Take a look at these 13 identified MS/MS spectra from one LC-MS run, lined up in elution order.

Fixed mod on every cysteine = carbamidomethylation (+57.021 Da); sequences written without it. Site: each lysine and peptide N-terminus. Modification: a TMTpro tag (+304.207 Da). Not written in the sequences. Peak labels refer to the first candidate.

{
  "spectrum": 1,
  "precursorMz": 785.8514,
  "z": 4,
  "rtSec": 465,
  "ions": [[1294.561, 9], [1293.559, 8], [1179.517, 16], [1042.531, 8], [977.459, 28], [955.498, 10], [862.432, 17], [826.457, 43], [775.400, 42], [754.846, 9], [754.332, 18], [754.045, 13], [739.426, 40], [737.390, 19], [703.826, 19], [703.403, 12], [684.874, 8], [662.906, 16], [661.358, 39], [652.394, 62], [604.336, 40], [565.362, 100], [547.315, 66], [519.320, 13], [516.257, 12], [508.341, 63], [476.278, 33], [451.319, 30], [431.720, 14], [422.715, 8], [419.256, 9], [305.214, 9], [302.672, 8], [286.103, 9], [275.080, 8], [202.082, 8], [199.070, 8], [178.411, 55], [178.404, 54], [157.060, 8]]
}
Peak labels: 451.319 (y1 +K), 508.341 (y2 +G), 565.362 (y3 +G), 652.394 (y4 +S), 739.426 (y5 +S), 826.457 (y6 +S), 955.498 (y7 +E), 1042.531 (y8 +S), 419.256 (b2 +GG), 476.278 (b3 +G), 547.315 (b4 +A), 604.336 (b5 +G), 661.358 (b6 +G), 775.400 (b7 +N), 862.432 (b8 +S), 977.459 (b9 +D), 1179.517 (b11 +SD), 1293.559 (b12 +N), 519.320 (a4), 202.082 (internal-NS), 275.080 (internal-CN), 305.214 (tag ion), 1294.561 (b12+i)
Best match: GGGAGGNSDSDNLDSTDCNSESSSGGK
Estimated probability: 99%
Modified residues: only the fixed ones
Source protein: Ankyrin repeat and KH domain-containing protein 1 (ANKHD1, Q8IWZ3)
Species: Homo sapiens

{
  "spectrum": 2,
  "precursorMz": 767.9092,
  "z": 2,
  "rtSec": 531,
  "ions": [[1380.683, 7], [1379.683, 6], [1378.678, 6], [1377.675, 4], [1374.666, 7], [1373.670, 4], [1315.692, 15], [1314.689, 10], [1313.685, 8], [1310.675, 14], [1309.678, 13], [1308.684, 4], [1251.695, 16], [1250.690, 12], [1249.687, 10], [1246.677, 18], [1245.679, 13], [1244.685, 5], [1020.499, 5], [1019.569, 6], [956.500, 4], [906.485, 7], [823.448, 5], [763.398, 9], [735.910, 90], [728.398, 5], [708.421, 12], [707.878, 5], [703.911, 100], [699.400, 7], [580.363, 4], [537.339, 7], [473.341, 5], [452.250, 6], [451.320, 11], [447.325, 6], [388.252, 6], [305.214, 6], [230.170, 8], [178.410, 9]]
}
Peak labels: 451.320 (y1 +K), 580.363 (y2 +E), 708.421 (y3 +Q), 823.448 (y4 +D), 452.250 (b1 +M(ox)), 906.485 (y5-CH4SO), 1019.569 (y6-CH4SO), 763.398 (b4-CH4SO), 1020.499 (b6-CH4SO), 537.339 (a2), 735.910 (precursor-CH4SO(2+)), 305.214 (tag ion)
Best match: M(ox)IM(ox)DQEK
Estimated probability: 90%
Modified residues: oxidation on M1 and oxidation on M3
Source protein: General transcription factor 3C polypeptide 1 (GTF3C1, Q12789)
Species: Homo sapiens

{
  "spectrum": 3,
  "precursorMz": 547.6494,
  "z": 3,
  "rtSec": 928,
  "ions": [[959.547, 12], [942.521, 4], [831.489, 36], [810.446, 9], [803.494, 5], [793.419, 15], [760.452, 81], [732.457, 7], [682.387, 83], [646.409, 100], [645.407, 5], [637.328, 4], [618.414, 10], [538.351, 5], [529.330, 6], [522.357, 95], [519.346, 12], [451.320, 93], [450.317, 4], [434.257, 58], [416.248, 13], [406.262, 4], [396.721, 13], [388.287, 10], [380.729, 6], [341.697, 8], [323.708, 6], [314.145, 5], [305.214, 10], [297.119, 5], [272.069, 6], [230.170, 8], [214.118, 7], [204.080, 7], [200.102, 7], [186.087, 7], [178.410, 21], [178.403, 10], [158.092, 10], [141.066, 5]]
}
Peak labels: 451.320 (y1 +K), 522.357 (y2 +A), 682.387 (y3 +C), 341.697 (y3(2+)), 810.446 (y4 +Q), 434.257 (b1 +E), 646.409 (b3 +LV), 760.452 (b4 +N), 831.489 (b5 +A), 959.547 (b6 +Q), 793.419 (y4-NH3), 529.330 (b2-H2O), 942.521 (b6-NH3), 406.262 (a1), 519.346 (a2), 618.414 (a3), 732.457 (a4), 803.494 (a5), 158.092 (internal-NA-CO), 186.087 (internal-NA), 200.102 (internal-AQ), 214.118 (internal-VN), 314.145 (internal-NAQ), 305.214 (tag ion)
Best match: ELVNAQCAK
Estimated probability: 99%
Modified residues: only the fixed ones
Source protein: Mediator of RNA polymerase II transcription subunit 31 (MED31, Q9Y3C7)
Species: Homo sapiens

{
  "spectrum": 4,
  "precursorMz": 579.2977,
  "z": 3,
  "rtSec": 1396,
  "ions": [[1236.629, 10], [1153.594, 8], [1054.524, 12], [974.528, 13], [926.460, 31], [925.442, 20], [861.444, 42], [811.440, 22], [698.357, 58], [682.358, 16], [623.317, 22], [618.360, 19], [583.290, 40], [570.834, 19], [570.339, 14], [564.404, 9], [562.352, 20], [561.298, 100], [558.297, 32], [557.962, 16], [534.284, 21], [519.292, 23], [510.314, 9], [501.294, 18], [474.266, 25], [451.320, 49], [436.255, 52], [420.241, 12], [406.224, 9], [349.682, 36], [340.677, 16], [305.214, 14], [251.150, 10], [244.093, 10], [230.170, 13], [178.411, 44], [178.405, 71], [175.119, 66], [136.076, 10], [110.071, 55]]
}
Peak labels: 175.119 (y1 +R), 474.266 (y4 +ALD), 561.298 (y5 +S), 698.357 (y6 +H), 349.682 (y6(2+)), 811.440 (y7 +L), 406.224 (y7(2+)), 926.460 (y8 +D), 1054.524 (y9 +Q), 1153.594 (y10 +V), 436.255 (b1 +M), 583.290 (b2 +M(ox)), 682.358 (b3 +V), 925.442 (b5 +QD), 340.677 (y6-H2O(2+)), 1236.629 (y11-CH4SO), 519.292 (b2-CH4SO), 618.360 (b3-CH4SO), 861.444 (b5-CH4SO), 974.528 (b6-CH4SO), 557.962 (precursor-CH4SO(3+)), 244.093 (internal-QD), 251.150 (internal-LH), 110.071 (imm(H)), 305.214 (tag ion)
Best match: MM(ox)VQDLHSALDR
Estimated probability: 98%
Modified residues: oxidation on M2
Source protein: Phosphatidylinositol 4-kinase alpha (PI4KA, P42356)
Species: Homo sapiens

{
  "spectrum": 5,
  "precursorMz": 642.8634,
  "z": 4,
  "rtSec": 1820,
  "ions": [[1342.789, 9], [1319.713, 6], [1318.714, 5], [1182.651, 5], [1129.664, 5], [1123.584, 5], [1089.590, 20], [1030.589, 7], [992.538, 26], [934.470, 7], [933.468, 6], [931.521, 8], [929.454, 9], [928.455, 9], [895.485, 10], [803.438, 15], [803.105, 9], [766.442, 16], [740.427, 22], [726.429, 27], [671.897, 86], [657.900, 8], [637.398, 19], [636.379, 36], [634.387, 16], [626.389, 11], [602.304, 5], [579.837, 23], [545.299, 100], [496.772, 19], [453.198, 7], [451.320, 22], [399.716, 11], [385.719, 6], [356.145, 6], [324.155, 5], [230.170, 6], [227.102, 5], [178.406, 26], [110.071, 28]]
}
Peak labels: 451.320 (y1 +K), 637.398 (y2 +W), 766.442 (y3 +E), 895.485 (y4 +E), 992.538 (y5 +P), 496.772 (y5(2+)), 1089.590 (y6 +P), 545.299 (y6(2+)), 579.837 (b4(2+)), 636.379 (b5(2+) +L), 1342.789 (b6 +A), 671.897 (b6(2+)), 740.427 (b7(2+) +H), 227.102 (internal-PE), 324.155 (internal-PPE), 356.145 (internal-PEE), 453.198 (internal-PPEE), 110.071 (imm(H))
Best match: EKYELAHPPEEWK
Estimated probability: 99%
Modified residues: only the fixed ones
Source protein: Focal adhesion kinase 1 (PTK2, Q05397)
Species: Homo sapiens

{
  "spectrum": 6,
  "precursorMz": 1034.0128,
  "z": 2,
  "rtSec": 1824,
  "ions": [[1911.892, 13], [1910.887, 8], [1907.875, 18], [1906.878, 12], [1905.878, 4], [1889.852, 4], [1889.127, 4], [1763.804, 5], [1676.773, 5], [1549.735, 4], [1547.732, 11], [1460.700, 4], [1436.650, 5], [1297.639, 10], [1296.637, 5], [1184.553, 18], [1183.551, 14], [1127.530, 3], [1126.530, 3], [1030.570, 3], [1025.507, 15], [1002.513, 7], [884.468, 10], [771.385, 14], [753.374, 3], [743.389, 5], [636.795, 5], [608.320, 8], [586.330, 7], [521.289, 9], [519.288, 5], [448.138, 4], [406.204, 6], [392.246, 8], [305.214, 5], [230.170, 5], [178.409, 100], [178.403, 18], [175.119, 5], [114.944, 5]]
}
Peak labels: 175.119 (y1 +R), 406.204 (y4 +SGS), 519.288 (y5 +L), 1126.530 (y10), 1183.551 (y11 +G), 1296.637 (y12 +I), 392.246 (b1 +S), 521.289 (b2 +E), 608.320 (b3 +S), 771.385 (b4 +Y), 884.468 (b5 +I), 753.374 (b4-H2O), 743.389 (a4), 305.214 (tag ion), 1127.530 (y10+i), 1184.553 (y11+i)
Best match: SESYIGGNCYILSGSR
Estimated probability: 99%
Modified residues: only the fixed ones
Source protein: Lipopolysaccharide-responsive and beige-like anchor protein (LRBA, P50851)
Species: Homo sapiens

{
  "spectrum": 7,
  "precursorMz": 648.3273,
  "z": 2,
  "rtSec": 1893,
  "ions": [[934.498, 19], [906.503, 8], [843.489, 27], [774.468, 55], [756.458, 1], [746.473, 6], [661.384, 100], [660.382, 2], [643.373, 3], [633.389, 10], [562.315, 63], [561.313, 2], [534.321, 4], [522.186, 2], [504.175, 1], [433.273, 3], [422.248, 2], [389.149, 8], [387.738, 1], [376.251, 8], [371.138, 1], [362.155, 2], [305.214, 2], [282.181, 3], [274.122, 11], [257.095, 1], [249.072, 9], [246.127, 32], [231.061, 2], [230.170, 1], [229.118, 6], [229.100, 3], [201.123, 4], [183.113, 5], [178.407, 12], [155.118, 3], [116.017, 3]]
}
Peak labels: 249.072 (y2 +DD), 362.155 (y3 +I), 522.186 (y4 +C), 376.251 (b1 +A), 433.273 (b2 +G), 562.315 (b3 +E), 661.384 (b4 +V), 774.468 (b5 +I), 934.498 (b6 +C), 231.061 (y2-H2O), 504.175 (y4-H2O), 643.373 (b4-H2O), 756.458 (b5-H2O), 534.321 (a3), 633.389 (a4), 746.473 (a5), 906.503 (a6), 201.123 (internal-EV-CO), 229.118 (internal-EV), 246.127 (internal-IC-CO), 274.122 (internal-IC), 389.149 (internal-CID), 305.214 (tag ion)
Best match: AGEVICIDD
Estimated probability: 99%
Modified residues: only the fixed ones
Source protein: Chromodomain-helicase-DNA-binding protein 3 (CHD3, Q12873)
Species: Homo sapiens

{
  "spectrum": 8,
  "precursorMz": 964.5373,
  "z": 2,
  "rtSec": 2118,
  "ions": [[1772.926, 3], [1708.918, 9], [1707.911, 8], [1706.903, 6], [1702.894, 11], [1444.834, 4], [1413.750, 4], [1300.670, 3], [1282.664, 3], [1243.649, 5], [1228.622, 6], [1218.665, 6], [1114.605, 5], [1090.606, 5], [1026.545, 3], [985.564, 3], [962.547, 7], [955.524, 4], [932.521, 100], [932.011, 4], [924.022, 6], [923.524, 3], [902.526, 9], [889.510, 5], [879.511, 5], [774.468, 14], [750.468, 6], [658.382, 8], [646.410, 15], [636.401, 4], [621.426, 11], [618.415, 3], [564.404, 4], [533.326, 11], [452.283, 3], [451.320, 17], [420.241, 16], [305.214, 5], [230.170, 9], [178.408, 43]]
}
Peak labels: 451.320 (y1 +K), 564.404 (y2 +L), 621.426 (y3 +G), 750.468 (y4 +E), 879.511 (y5 +E), 1026.545 (y6 +M(ox)), 1282.664 (y8 +QQ), 420.241 (b1 +D), 533.326 (b2 +L), 646.410 (b3 +L), 774.468 (b4 +Q), 902.526 (b5 +Q), 962.547 (y6-CH4SO), 1090.606 (y7-CH4SO), 1218.665 (y8-CH4SO), 1444.834 (y10-CH4SO), 985.564 (b6-CH4SO), 1114.605 (b7-CH4SO), 1243.649 (b8-CH4SO), 1300.670 (b9-CH4SO), 1413.750 (b10-CH4SO), 618.415 (a3), 955.524 (precursor-H2O(2+)), 305.214 (tag ion)
Best match: DLLQQM(ox)EEGLK
Estimated probability: 99%
Modified residues: oxidation on M6
Source protein: LanC-like protein 2 (LANCL2, Q9NS86)
Species: Homo sapiens

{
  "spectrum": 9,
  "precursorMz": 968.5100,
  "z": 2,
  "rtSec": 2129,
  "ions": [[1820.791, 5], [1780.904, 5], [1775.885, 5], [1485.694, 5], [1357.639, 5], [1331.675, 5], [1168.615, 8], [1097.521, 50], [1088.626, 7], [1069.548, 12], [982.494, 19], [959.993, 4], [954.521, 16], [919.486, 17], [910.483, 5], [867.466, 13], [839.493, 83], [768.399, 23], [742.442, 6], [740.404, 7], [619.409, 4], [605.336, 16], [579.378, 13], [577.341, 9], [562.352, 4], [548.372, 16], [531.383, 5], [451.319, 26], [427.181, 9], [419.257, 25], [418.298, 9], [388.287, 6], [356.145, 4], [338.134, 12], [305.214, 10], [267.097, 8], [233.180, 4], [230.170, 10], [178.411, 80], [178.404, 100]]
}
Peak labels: 451.319 (y1 +K), 579.378 (y2 +Q), 742.442 (y3 +Y), 839.493 (y4 +P), 954.521 (y5 +D), 1069.548 (y6 +D), 1168.615 (y7 +V), 1331.675 (y8 +Y), 419.257 (b1 +N), 605.336 (b2 +W), 768.399 (b3 +Y), 867.466 (b4 +V), 982.494 (b5 +D), 1097.521 (b6 +D), 1357.639 (b8 +PY), 1485.694 (b9 +Q), 562.352 (y2-NH3), 577.341 (a2), 740.404 (a3), 959.993 (precursor-NH3(2+)), 427.181 (internal-VDDP), 305.214 (tag ion)
Best match: NWYVDDPYQK
Estimated probability: 99%
Modified residues: only the fixed ones
Source protein: Large ribosomal subunit protein bL35m (MRPL35, Q9NZE8)
Species: Homo sapiens

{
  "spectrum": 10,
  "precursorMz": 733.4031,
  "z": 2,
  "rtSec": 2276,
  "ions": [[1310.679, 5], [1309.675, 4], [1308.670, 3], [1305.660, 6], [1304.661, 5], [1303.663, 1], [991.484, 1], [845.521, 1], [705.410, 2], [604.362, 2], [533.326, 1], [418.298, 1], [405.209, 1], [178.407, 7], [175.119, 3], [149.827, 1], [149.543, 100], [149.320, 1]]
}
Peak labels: 175.119 (y1 +R), 405.209 (y3 +TE), 991.484 (y8), 845.521 (b5)
Best match: GLWAISETER
Estimated probability: 90%
Modified residues: only the fixed ones
Source protein: E3 ubiquitin-protein ligase SHPRH (SHPRH, Q149N8)
Species: Homo sapiens

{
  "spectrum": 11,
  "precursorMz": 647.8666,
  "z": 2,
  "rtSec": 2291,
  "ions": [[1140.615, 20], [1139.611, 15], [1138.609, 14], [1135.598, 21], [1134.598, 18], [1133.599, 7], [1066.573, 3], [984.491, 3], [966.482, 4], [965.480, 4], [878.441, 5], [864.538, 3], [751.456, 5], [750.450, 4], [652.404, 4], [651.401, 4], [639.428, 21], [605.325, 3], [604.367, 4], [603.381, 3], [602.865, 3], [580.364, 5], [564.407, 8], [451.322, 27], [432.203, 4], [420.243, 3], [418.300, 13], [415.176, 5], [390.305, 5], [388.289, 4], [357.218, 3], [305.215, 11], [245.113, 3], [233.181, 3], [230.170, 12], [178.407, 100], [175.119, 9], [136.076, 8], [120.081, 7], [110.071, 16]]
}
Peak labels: 175.119 (y1 +R), 432.203 (y3 +PC), 418.300 (b1 +L), 603.381 (b3 +QG), 750.450 (b4 +F), 415.176 (y3-NH3), 390.305 (a1), 120.081 (imm(F)), 305.215 (tag ion)
Best match: LQGFIPCR
Estimated probability: 90%
Modified residues: only the fixed ones
Source protein: Mitogen-activated protein kinase kinase kinase 1 (MAP3K1, Q13233)
Species: Homo sapiens

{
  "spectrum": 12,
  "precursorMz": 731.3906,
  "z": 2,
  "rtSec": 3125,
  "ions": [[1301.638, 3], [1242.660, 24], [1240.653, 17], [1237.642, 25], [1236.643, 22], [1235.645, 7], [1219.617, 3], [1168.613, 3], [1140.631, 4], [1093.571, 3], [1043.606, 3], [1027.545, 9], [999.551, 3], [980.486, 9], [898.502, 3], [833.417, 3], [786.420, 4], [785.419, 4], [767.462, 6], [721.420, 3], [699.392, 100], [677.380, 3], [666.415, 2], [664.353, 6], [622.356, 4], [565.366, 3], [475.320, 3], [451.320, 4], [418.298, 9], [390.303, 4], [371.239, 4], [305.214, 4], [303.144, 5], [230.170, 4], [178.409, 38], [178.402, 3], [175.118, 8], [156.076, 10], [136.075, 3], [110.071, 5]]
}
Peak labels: 175.118 (y1 +R), 418.298 (b1 +L), 565.366 (b2 +F), 666.415 (b3 +T), 767.462 (b4 +T), 898.502 (b5 +M), 1027.545 (b6 +E), 1140.631 (b7 +L), 371.239 (y3-CH4SO), 833.417 (y7-CH4SO), 980.486 (y8-CH4SO), 390.303 (a1), 999.551 (a6), 699.392 (precursor-CH4SO(2+)), 305.214 (tag ion)
Best match: LFTTMELM(ox)R
Estimated probability: 90%
Modified residues: oxidation on M8
Source protein: 26S proteasome non-ATPase regulatory subunit 12 (PSMD12, O00232)
Species: Homo sapiens

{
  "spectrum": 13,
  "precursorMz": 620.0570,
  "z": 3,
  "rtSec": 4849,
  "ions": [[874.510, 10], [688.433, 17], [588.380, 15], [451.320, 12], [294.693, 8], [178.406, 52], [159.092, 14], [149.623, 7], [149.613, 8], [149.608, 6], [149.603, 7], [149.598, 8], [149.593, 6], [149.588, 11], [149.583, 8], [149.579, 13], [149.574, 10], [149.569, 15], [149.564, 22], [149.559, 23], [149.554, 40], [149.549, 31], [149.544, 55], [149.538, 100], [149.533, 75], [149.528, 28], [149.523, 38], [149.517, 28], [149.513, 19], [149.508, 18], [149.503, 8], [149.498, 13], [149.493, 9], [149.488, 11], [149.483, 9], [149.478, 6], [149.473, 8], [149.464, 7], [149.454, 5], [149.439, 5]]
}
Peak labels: 451.320 (y1 +K), 588.380 (y2 +H), 294.693 (y2(2+)), 688.433 (b4), 874.510 (b5 +W), 159.092 (imm(W))
Best match: VGLNWLALVHK
Estimated probability: 90%
Modified residues: only the fixed ones
Source protein: SWI/SNF-related matrix-associated actin-dependent regulator of chromatin subfamily A containing DEAD/H box 1 (SMARCAD1, Q9H4L7)
Species: Homo sapiens

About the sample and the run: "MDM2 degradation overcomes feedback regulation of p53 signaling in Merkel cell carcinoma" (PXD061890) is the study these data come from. This one is from Homo sapiens. Proteins were proteolysed with trypsin. Setup: Orbitrap Fusion Lumos, HCD.